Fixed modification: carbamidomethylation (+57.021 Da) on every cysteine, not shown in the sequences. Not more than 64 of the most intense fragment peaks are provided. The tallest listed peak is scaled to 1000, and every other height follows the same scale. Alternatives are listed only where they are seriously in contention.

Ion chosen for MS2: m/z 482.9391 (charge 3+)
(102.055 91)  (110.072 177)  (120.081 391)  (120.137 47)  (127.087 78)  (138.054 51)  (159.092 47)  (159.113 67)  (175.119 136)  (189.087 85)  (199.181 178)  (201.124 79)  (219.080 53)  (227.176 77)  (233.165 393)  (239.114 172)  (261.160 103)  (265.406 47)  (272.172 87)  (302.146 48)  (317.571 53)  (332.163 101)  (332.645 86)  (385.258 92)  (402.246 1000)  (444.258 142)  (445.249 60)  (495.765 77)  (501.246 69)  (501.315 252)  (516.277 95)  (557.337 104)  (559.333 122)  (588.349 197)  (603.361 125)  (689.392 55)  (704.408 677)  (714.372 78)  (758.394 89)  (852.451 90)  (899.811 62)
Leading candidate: LLAM(+15.99)LAETSVGGLR
Confidence: 0.99
Next best: none
Mods: oxidation on M4 | Elemental formula: C62H111N17O20S | Calculated mass: 1445.7912 Da | Precursor mass error: +2.9 ppm | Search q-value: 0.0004 | Residues whose order the peaks leave open: A3-M4, L5-E7, G11-L13
What each peak is: 175.119 y1, 402.246 y4, 501.315 y5, 588.349 y6, 689.392 y7, 227.176 b2, 445.249 b4, 199.181 a2, 332.163 int(LAM(+15.99)), 102.055 E immonium

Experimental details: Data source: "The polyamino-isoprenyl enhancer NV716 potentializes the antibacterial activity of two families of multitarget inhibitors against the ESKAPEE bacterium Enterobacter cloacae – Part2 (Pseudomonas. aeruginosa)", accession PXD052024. Sample organism: Pseudomonas aeruginosa BWHPSA046. Conditions of this sample: strain: PAO1; material: total cell lysate; extract: streptavidin enrichment of desthiobiotin-clicked proteins. The peptides come from proteins digested with trypsin. Run on Q Exactive Plus. Note that fragments of known charge are reported as if singly charged.